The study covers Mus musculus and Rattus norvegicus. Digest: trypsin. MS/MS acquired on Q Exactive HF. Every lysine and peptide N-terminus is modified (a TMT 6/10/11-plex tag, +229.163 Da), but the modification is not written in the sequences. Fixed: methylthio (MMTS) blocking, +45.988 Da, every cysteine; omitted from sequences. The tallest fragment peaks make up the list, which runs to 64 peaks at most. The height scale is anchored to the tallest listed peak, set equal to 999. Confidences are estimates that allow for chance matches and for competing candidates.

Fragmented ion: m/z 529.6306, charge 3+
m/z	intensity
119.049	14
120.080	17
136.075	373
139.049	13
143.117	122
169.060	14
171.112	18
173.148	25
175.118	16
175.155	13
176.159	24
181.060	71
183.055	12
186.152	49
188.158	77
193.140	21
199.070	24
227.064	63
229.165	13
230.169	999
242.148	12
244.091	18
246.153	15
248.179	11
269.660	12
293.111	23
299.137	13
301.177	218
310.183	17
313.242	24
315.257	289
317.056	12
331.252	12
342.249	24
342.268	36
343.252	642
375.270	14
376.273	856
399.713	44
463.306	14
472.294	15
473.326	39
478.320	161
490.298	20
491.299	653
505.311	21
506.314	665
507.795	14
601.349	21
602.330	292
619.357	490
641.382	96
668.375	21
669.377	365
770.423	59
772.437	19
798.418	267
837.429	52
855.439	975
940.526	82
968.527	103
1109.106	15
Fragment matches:
m/z 376.273: y(1) +K
m/z 491.299: y(2) +D
m/z 246.153: y(2)++
m/z 619.357: y(3) +Q
m/z 310.183: y(3)++
m/z 343.252: b(1) +L
m/z 506.314: b(2) +Y
m/z 669.377: b(3) +Y
m/z 798.418: b(4) +E
m/z 855.439: b(5) +G
m/z 968.527: b(6) +L
m/z 601.349: y(3)-H2O
m/z 602.330: y(3)-NH3
m/z 301.177: y(3)-H2O++
m/z 772.437: y(5)-NH3
m/z 837.429: b(5)-H2O
m/z 315.257: a(1)
m/z 478.320: a(2)
m/z 641.382: a(3)
m/z 770.423: a(4)
m/z 940.526: a(6)
m/z 143.117: internal-GL-CO
m/z 171.112: internal-GL
m/z 242.148: internal-LQ
m/z 244.091: internal-QD
m/z 293.111: internal-YE
m/z 136.075: imm Y
m/z 230.169: cleaved tag
Proposed sequence: LYYEGLQDK (confidence 0.99)
Modified residues: only the fixed ones; Error: -3.6 ppm; Intensity explained: 91%; Bond coverage: 8 of 8; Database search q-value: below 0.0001; Measured neutral mass: 1585.870 Da